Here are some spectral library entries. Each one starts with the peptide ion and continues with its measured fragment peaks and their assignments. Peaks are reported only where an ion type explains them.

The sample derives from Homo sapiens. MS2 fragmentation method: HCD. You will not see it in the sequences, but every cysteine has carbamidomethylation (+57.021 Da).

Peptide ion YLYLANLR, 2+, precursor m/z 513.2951
136.076	85	immonium Y
158.093	2	y1-NH3
175.120	11	y1
186.088	2	AN internal
200.140	2	NL-CO internal
228.135	2	NL internal
249.161	98	a2
271.177	4	y2-NH3
277.156	26	b2
288.204	4	y2
299.172	4	LAN internal
348.193	2	YLA internal
385.221	5	y3-NH3
402.247	5	y3
440.219	3	b3
456.258	3	y4-NH3
462.236	2	YLAN internal
473.285	39	y4
569.343	2	y5-NH3
586.370	38	y5
732.408	5	y6-NH3
749.433	100	y6
862.518	7	y7
Certainty: high